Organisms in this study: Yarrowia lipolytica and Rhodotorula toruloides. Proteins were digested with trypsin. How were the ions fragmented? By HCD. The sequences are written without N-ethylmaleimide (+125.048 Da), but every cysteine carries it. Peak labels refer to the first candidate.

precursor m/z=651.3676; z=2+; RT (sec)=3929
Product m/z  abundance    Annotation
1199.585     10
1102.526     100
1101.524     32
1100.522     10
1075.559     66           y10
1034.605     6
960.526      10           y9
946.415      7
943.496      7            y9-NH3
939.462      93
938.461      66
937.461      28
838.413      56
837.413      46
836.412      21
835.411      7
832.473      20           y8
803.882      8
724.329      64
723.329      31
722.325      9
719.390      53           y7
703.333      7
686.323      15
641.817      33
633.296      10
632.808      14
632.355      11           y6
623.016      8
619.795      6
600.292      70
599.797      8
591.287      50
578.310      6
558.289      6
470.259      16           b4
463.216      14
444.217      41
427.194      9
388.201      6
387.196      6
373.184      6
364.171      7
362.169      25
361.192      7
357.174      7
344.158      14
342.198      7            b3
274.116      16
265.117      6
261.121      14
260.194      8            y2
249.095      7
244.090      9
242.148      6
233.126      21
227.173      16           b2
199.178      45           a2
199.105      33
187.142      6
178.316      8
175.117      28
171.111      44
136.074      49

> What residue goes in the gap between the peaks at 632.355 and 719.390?
The step is 87.035; serine (S) has residue mass 87.032 and matches it.

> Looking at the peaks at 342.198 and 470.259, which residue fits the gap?
The interval measures 128.061 and matches glutamine (Q), residue mass 128.059.

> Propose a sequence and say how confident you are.
LIDQISGSLDLK
Chance of being right: 0.99

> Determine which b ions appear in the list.
b2, b3 and b4.

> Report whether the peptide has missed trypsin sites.
No missed cleavages.